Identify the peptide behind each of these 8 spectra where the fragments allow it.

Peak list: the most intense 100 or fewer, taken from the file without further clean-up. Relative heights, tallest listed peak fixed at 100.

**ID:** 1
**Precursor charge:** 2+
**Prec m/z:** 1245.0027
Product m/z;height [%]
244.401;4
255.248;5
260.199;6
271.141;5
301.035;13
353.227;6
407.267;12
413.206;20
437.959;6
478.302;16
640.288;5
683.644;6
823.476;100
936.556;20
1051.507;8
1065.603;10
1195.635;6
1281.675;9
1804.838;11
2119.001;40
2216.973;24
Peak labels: y2 +LK = 260.199, y3 +F = 407.267, y4 +A = 478.302, y7 +PTF = 823.476, y8 +L = 936.556, y9 +E = 1065.603, y11 +SE = 1281.675, y20-H3PO4 = 2216.973
Best candidate: SSPS[Phospho]LDSGDS[Phospho]DSEELPTFAFLK, 20% or SSPS[Phospho]LDS[Phospho]GDSDSEELPTFAFLK, 20% or SSPSLDS[Phospho]GDS[Phospho]DSEELPTFAFLK, 15% or SS[Phospho]PSLDSGDS[Phospho]DSEELPTFAFLK, 5%
The peaks do not settle the modification site.

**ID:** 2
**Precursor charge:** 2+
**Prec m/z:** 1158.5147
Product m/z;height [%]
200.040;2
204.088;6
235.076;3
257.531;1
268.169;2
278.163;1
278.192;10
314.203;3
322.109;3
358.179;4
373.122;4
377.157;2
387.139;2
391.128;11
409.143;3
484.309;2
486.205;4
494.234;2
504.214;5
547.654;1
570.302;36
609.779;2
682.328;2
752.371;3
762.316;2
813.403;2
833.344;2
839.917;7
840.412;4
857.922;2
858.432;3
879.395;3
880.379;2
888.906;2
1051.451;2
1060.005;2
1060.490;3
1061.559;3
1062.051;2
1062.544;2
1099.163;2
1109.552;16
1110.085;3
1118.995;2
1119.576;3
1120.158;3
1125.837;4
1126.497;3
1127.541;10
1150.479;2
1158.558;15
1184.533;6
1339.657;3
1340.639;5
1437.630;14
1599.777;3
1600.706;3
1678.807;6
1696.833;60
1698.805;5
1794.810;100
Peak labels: y6 = 570.302, y15 = 1437.630, y16 +Y = 1600.706, y18 +PP = 1794.810, b2 +SM[Oxidation] = 235.076, b3 +S = 322.109, b4 +S = 409.143, b8 = 879.395, y15-H3PO4 = 1339.657, y17-H3PO4 = 1599.777, y18-H3PO4 = 1696.833, y18-H2O++ = 888.906, b4-H2O = 391.128, b5-H2O = 504.214, int(PPY) = 358.179
Best candidate: SM[Oxidation]SSIPPYPASSLASSS[Phospho]PPGSGR, 60% or SM[Oxidation]SSIPPYPASSLAS[Phospho]SSPPGSGR, 15% or SM[Oxidation]SSIPPYPASSLASS[Phospho]SPPGSGR, 10%
The peaks do not settle the modification site.

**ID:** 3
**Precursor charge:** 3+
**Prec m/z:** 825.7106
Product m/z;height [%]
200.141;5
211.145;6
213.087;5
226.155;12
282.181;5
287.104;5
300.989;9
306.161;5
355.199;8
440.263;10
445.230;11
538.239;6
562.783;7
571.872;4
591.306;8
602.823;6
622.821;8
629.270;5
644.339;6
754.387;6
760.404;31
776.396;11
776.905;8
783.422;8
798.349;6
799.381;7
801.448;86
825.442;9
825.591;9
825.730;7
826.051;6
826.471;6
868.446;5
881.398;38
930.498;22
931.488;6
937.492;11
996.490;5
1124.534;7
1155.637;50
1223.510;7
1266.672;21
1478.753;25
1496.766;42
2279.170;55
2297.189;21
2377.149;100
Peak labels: y2 +MR = 306.161, y4 +WV = 591.306, y6 +PI = 801.448, y7 +E = 930.498, y9 +PK = 1155.637, y12 +PDE = 1496.766, b4 = 538.239, b6 +PY = 798.349, y10-H2O = 1266.672, y12-H2O = 1478.753, b4-H3PO4 = 440.263, b7-H3PO4 = 881.398, int(PI) = 211.145, int(PD) = 213.087, int(PK) = 226.155, int(EPK) = 355.199
Best candidate: TIRS[Phospho]PYT[Phospho]PDEPKEPIWVMR, 80% or T[Phospho]IRSPYT[Phospho]PDEPKEPIWVMR, 5%
The peaks do not settle the modification site.

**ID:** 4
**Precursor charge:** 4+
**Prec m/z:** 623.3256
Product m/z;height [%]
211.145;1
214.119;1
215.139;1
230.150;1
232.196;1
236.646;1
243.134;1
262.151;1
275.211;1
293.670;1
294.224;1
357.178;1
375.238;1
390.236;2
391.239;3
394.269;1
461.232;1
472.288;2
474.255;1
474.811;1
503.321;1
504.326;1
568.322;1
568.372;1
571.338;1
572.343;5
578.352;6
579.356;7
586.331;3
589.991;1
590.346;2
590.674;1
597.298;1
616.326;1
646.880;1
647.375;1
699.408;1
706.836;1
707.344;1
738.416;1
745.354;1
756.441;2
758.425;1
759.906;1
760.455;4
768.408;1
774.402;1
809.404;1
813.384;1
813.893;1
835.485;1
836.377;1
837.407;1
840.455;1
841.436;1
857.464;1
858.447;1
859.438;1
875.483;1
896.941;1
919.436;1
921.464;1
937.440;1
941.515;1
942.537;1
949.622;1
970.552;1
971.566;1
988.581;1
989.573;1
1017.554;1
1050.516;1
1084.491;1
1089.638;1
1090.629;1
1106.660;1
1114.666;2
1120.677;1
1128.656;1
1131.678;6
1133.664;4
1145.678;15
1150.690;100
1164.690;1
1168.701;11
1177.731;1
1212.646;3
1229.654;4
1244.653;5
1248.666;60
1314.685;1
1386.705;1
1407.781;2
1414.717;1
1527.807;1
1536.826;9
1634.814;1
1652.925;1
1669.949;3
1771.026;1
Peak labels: y2 +SR = 262.151, y3 +I = 375.238, y4 +P = 472.288, y4++ = 236.646, y5 +N = 586.331, y5++ = 293.670, y6 +I = 699.408, y7 +G = 756.441, y9 +GQ = 941.515, b2 +TK = 230.150, b12 = 1386.705, y5-H2O = 568.322, y7-H2O = 738.416
Best candidate: TKPIVKPQTS[Phospho]PEYGQGINPISR, 40% or TKPIVKPQTSPEY[Phospho]GQGINPISR, 10% or TKPIVKPQT[Phospho]SPEYGQGINPISR, 5%
The peaks do not settle the modification site.

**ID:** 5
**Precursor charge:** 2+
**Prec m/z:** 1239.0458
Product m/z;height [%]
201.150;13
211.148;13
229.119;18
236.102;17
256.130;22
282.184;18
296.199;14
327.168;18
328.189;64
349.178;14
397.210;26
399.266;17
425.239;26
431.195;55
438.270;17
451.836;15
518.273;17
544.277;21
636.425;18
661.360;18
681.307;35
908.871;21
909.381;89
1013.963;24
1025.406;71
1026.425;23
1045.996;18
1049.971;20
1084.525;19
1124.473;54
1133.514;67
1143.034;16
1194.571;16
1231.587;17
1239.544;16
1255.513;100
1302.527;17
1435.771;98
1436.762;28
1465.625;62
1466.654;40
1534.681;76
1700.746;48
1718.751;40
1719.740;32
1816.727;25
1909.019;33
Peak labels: y3 +SDK = 349.178, y7 = 681.307, y10 +DND = 1025.406, y11 +V = 1124.473, y12 +M = 1255.513, y14 +PI = 1465.625, y17 +PSS[Phospho] = 1816.727, y17++ = 908.871, b3 +VDL = 328.189, b6 +VSF = 661.360, y15-H3PO4 = 1534.681, y17-H3PO4 = 1718.751, y17-H3PO4 isotope = 1719.740
Best candidate: VDLVSFPSS[Phospho]PIMVDNDSSGTSDK, 80% or VDLVSFPS[Phospho]SPIMVDNDSSGTSDK, 10%
The peaks do not settle the modification site.

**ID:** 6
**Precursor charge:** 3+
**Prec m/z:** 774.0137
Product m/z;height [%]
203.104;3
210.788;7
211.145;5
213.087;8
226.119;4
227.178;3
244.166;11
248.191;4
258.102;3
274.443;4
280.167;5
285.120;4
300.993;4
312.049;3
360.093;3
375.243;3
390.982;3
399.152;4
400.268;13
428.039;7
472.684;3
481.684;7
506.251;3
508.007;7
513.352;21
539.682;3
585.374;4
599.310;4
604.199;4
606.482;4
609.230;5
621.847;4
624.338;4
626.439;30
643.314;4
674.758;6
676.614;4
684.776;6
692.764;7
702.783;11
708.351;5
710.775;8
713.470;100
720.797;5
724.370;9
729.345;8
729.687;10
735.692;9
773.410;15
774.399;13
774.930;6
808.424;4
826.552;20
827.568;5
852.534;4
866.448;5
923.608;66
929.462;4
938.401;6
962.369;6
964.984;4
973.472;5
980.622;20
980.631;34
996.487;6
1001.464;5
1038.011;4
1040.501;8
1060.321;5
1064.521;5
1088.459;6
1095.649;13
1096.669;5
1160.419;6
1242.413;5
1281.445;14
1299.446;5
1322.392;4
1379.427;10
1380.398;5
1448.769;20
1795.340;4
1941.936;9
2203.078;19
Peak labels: y2 +PK = 244.166, y3 +R = 400.268, y4 +I = 513.352, y5 +L = 626.439, y6 +S = 713.470, y7 +I = 826.552, y8 +P = 923.608, y9 +G = 980.622, y10 +D = 1095.649, y11++ +M[Oxidation] = 621.847, b9++ = 539.682, y18-H3PO4++ = 996.487, b2-H2O = 213.087, b4-H2O = 399.152, b9-H2O = 1060.321, b10-H2O++ = 604.199, b11-H2O = 1322.392, b12-H3PO4 = 1299.446, b12-H2O = 1379.427, b12-NH3 = 1380.398, a2 = 203.104, int(PI) = 211.145, int(LI) = 227.178
Best candidate: ETADS[Phospho]HENNM[Oxidation]DGPISLIRPK, 90% or ET[Phospho]ADSHENNM[Oxidation]DGPISLIRPK, 5%
The peaks do not settle the modification site.
Theoretical neutral mass: 2319.0202 Da
Intensity explained: 47%

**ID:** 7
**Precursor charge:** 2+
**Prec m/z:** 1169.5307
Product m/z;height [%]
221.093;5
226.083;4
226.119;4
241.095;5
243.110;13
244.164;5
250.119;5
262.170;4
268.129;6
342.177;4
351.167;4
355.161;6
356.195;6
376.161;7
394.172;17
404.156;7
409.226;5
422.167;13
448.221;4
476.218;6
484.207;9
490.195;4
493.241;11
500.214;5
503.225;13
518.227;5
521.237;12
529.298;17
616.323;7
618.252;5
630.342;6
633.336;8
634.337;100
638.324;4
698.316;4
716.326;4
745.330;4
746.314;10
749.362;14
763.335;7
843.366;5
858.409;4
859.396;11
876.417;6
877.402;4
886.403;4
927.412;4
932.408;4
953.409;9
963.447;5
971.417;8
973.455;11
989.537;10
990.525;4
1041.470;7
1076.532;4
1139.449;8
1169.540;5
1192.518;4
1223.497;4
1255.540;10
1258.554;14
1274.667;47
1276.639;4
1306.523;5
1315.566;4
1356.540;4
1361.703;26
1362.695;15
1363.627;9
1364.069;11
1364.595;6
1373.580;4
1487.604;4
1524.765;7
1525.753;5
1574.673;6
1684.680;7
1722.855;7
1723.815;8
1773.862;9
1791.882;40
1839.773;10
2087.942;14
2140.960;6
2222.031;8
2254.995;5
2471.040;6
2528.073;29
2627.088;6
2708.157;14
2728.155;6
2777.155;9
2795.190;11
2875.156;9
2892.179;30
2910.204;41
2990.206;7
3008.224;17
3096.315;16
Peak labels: y2 +PK = 244.164, y5 +PTS = 529.298, y6 +T = 630.342, y9 +PVY = 989.537, y12 +PTS = 1274.667, y13 +S = 1361.703, y14 +Y = 1524.765, y16 +PT = 1722.855, y19 +PTS[Phospho] = 2087.942, y17-H3PO4 = 1791.882, b5-H3PO4 = 518.227, b7-H3PO4 = 716.326, y13 isotope = 1362.695
Best candidate: YSPTS[Phospho]PTYSPTSPVYTPTSPK, 75% or YSPT[Phospho]SPTYSPTSPVYTPTSPK, 15% or YS[Phospho]PTSPTYSPTSPVYTPTSPK, 10%
The peaks do not settle the modification site.

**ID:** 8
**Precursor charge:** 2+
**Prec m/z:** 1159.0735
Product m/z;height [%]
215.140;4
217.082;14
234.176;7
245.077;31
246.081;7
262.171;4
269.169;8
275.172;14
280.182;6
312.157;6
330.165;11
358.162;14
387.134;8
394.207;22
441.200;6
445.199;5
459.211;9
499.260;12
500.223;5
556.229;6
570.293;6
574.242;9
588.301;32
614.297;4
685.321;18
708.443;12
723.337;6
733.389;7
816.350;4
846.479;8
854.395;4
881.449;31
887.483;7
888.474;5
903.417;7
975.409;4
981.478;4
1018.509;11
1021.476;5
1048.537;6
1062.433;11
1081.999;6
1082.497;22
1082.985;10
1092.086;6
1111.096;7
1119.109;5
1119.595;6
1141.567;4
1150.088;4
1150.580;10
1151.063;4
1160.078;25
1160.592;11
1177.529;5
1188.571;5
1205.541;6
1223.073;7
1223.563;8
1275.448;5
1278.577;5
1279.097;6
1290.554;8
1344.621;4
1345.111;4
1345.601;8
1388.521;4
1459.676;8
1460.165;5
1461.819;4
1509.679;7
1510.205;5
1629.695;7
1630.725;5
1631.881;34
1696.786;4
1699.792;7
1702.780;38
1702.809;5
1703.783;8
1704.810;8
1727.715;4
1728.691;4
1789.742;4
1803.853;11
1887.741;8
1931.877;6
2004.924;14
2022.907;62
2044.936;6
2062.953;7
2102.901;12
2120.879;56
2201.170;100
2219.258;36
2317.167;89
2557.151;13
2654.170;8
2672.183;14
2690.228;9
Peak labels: y3 +GAK = 275.172, y6 +PTD = 588.301, b6 = 708.443, b15 = 1461.819, y6-H2O = 570.293, y13-H3PO4 = 1141.567, b17-H3PO4 = 1631.881, precursor-H2O++ = 1150.088, precursor-NH3++ = 1150.580, precursor = 2317.167
Best candidate: IRPLEVPTTAGPASAST[Phospho]PTDGAK, 65% or IRPLEVPTTAGPASAS[Phospho]TPTDGAK, 20%
The peaks do not settle the modification site.

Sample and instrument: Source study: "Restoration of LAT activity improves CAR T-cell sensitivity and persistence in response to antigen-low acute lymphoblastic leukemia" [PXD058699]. Sample source (organism): Homo sapiens. The digesting enzyme was trypsin. The experiment used Q Exactive HF-X as its mass spectrometer. Where isotope peaks gave a fragment's charge, it was converted to its singly charged m/z.